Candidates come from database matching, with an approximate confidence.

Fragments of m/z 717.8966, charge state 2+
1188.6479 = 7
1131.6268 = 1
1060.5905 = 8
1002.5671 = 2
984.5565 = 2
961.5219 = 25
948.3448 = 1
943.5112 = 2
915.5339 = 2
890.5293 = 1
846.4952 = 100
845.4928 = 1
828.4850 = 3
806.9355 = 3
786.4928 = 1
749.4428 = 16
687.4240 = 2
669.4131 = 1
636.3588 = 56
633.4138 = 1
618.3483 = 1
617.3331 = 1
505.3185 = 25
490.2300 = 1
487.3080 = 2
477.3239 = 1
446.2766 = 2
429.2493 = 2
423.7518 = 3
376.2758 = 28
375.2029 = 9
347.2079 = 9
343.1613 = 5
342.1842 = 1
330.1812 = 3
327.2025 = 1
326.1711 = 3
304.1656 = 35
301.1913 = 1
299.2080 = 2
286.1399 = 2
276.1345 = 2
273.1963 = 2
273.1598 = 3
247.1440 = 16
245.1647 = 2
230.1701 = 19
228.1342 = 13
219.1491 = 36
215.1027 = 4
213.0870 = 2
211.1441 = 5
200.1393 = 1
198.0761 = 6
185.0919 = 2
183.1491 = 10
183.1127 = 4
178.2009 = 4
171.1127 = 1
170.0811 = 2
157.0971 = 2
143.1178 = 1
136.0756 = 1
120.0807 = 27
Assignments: 846.4952 = y(5) | 636.3588 = y(3) | 219.1491 = a(2) | 304.1656 = b(3) | 376.2758 = y(1) | 120.0807 = immonium F | 505.3185 = y(2) | 961.5219 = y(6) | 230.1701 = whole tag | 247.1440 = b(2) | 749.4428 = y(4) | 228.1342 = internal VGA | 183.1491 = internal PI-CO | 347.2079 = a(4) | 375.2029 = b(4) | 1060.5905 = y(7) | 1188.6479 = y(9) | 343.1613 = internal GAVD | 211.1441 = internal PI | 215.1027 = internal VD | 326.1711 = internal DPI | 828.4850 = y(5)-H2O | 423.7518 = y(5)²⁺ | 157.0971 = internal VG | 213.0870 = internal DP | 487.3080 = y(2)-H2O | 943.5112 = y(6)-H2O | 286.1399 = internal AVD | 185.0919 = internal DP-CO | 143.1178 = internal AV-CO | 1131.6268 = y(8) | 327.2025 = internal VGAV | 342.1842 = internal PIM | 618.3483 = y(3)-H2O | 171.1127 = internal AV
Match: FVGAVDPIMEK(+229.16), 0.99
Elemental formula: C63[13C]4H108N13[15N]O18S
Monoisotopic mass: 1433.7791 Da
Precursor mass error: -0.3 ppm
Backbone bonds with an ion: 9 of 10
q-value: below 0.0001
Protein: Argininosuccinate lyase (Asl, Q91YI0)
Organism: Mus musculus
Neutral mass: 1433.779 Da

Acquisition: This one is from Mus musculus. Sample conditions: run type: fraction series; material: liver; genotype: Hlcs floxed; time: 24 h fasted; tmt mix: eGFP-injected control and iCre-injected Hlcs liver knockout; fraction: 14. The peptides result from digestion with trypsin. Note that the data were acquired on Orbitrap Fusion Lumos with HCD fragmentation.